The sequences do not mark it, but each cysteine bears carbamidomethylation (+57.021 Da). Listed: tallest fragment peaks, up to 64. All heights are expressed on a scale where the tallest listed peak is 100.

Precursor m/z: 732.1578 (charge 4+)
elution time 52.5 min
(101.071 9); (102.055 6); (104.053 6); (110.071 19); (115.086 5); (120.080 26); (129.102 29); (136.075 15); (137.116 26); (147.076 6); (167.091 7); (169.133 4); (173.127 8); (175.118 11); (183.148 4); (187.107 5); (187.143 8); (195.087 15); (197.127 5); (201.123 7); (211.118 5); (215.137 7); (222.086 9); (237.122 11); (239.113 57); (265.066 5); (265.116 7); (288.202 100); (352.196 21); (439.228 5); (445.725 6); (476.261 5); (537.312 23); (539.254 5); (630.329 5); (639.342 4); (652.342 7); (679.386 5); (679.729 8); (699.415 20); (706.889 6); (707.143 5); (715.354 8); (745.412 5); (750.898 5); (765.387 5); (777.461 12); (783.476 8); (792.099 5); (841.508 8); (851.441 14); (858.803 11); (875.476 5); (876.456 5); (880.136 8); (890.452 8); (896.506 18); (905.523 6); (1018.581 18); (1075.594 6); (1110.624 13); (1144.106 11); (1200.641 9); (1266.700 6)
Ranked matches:
  THLSLSHNPEQKGVPTGFILPIRDIR (99%)
Modifications: none
Chemical formula: C131H213N39O37
Precursor mass error: +1.2 ppm
Protein: C-1-tetrahydrofolate synthase, cytoplasmic (MTHFD1, P11586)
Position in protein: 867-892
Observed mass: 2924.602 Da
Order not fixed by the main ion series: P9-E10, P15-D24
Assignments:
175.12 y1 +R
288.20 y2 +I
699.42 y12++
777.46 y14++ +GV
841.51 y15++ +K
905.52 y16++ +Q
1018.58 y18++ +PE
679.39 y18+++
1075.59 y19++ +N
792.10 y21+++ +SH
858.80 y23+++ +SL
896.51 y24+++ +L
706.89 y25++++ +H
239.11 b2 +TH
352.20 b3 +L
439.23 b4 +S
639.34 b6 +LS
890.45 b8 +HN
445.73 b8++
715.35 b13++
880.14 b24+++
211.12 a2
169.13 int. VP-CO
173.13 int. LS-CO
197.13 int. VP
201.12 int. LS
101.07 immonium Q
102.06 immonium E
110.07 immonium H
120.08 immonium F
707.14 y25++++ M+1

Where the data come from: The sample originates from Homo sapiens. Sample conditions: material: cell lysate; method: SILAC, Q Exactive; silac pair: MCF-10A vs MCF-7. Protease for the digest: trypsin. Fragmentation technique: HCD.